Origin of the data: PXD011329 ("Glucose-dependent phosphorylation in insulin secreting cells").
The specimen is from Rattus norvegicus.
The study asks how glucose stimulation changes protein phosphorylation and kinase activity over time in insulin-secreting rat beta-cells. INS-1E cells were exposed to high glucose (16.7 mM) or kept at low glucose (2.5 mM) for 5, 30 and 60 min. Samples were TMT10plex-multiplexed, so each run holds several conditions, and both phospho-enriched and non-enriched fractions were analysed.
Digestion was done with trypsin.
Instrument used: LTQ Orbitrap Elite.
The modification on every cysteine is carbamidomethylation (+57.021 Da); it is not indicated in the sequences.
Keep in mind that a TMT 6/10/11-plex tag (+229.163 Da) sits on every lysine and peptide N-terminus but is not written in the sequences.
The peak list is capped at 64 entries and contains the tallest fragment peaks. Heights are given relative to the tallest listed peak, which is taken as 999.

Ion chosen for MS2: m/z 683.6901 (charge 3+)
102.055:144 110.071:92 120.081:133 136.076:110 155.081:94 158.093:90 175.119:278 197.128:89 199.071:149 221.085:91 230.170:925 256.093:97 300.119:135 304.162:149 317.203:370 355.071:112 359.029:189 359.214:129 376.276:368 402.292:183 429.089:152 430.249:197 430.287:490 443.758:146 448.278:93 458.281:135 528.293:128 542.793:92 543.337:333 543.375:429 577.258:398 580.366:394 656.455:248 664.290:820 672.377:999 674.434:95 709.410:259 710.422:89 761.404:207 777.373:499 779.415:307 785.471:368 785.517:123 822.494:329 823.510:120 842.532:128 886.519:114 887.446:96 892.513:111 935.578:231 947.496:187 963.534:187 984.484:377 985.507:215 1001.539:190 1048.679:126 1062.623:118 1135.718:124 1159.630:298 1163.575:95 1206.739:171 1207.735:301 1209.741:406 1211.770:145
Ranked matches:
1. EALELTDTGLLSGSEER, probability 0.99
Mods: only the fixed ones; Molecular formula: C83[13C]4H146N21[15N]O34; Theoretical neutral mass: 2048.0476 Da; Precursor mass error: +0.4 ppm; Bonds covered: 12 of 16; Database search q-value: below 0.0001; Neutral mass: 2048.048 Da; Order not fixed by the main ion series: T8-L10, G13-E15
Peak annotations: y1 175.119, y2 304.162, y5 577.258, y6 664.290, y7 777.373, b1 359.214, b2 430.249, b3 543.337, b4 672.377, b5 785.471, b6 886.519, b7 1001.539, y1-17 158.093, Imm-E 102.055, cleaved tag 230.170